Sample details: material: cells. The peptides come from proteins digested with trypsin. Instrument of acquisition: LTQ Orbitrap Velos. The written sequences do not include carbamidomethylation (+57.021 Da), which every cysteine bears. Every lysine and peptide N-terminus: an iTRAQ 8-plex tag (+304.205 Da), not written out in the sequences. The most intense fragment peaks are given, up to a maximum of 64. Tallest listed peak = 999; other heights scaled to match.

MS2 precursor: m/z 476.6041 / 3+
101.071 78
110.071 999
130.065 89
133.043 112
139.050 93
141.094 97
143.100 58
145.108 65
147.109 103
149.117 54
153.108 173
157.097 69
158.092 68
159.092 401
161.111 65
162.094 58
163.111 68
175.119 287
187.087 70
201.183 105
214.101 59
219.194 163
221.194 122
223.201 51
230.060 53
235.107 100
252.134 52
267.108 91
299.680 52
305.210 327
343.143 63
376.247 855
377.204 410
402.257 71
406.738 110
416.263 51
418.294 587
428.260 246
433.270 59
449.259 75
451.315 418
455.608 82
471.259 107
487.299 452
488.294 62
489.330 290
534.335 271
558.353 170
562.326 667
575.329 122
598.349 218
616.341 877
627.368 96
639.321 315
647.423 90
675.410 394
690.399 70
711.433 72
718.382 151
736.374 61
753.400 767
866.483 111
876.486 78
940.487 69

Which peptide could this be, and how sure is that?
1) AWIHEAQLR | 99%

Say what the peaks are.
101.071 Q immonium; 110.071 H immonium; 158.092 y1-NH3+; 159.092 W immonium; 175.119 y1+; 267.108 int(HE); 305.210 intact tag; 376.247 b1+; 377.204 y6++; 406.738 b4++; 416.263 y3+; 471.259 b5++; 487.299 y4+; 534.335 a2+; 562.326 b2+; 616.341 y5+; 647.423 a3+; 675.410 b3+; 736.374 y6-NH3+; 753.400 y6+; 866.483 y7+

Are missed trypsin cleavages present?
It has none.

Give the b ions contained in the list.
b1, b2, b3, b4 and b5.

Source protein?
Bromo domain-containing protein (PHATRDRAFT_45987, B7FZE5), residues 680 to 688.

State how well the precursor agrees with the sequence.
Theory gives m/z 476.6069; the error is then -5.8 ppm.